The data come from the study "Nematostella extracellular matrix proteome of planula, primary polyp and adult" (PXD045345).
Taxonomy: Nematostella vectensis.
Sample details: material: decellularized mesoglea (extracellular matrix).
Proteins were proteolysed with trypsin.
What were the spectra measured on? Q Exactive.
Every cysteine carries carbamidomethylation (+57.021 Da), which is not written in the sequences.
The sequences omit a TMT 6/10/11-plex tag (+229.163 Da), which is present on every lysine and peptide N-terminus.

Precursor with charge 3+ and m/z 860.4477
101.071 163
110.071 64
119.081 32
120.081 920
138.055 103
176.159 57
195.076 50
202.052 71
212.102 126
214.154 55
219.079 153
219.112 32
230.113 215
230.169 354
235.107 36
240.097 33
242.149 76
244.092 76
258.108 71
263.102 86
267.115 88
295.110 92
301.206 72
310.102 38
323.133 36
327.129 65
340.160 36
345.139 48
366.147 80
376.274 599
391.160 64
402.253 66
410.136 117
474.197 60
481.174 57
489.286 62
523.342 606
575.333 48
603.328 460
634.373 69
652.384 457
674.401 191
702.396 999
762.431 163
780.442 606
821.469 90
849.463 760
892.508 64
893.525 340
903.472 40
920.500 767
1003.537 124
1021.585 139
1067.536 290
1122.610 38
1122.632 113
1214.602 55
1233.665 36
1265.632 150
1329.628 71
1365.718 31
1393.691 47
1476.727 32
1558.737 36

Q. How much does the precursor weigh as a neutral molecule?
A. With 1.00728 as the proton mass, (m/z − 1.00728) × 3 = 2578.321 Da.

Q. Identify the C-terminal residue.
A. Lysine, i.e. K.

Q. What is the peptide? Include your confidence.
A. ATSNVFAM[Oxidation]FDQTQIQEFK, probability 99%

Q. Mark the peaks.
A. 101.071 is immonium Q; 120.081 is immonium F; 212.102 is QT-18 internal; 214.154 is QI-28 internal; 219.079 is AM[Oxidation] internal; 219.112 is FA internal; 230.113 is QT internal; 230.169 is tag ion; 235.107 is FD-28 internal; 240.097 is QE-18 internal; 242.149 is QI internal; 244.092 is DQ internal; 258.108 is QE internal; 263.102 is FD internal; 267.115 is M[Oxidation]F-28 internal; 295.110 is M[Oxidation]F internal; 301.206 is b1; 327.129 is DQT-18 internal; 345.139 is DQT internal; 366.147 is FAM[Oxidation] internal; 376.274 is y1; 391.160 is FDQ internal; 402.253 is b2; 410.136 is M[Oxidation]FD internal; 481.174 is AM[Oxidation]FD internal; 489.286 is b3; 523.342 is y2; 575.333 is a4; 603.328 is b4; 634.373 is y3-18; 652.384 is y3; 674.401 is a5; 702.396 is b5; 762.431 is y4-18; 780.442 is y4; 821.469 is a6; 849.463 is b6; 892.508 is a7; 893.525 is y5; 903.472 is b7-17; 920.500 is b7; 1003.537 is b8-64; 1021.585 is y6; 1067.536 is b8; 1122.632 is y7; 1214.602 is b9; 1233.665 is y8-17; 1265.632 is b10-64; 1329.628 is b10; 1365.718 is y9; 1393.691 is b11-64; 1558.737 is b12

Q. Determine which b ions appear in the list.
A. b1, b2, b3, b4, b5, b6, b7, b8, b9, b10 and b12.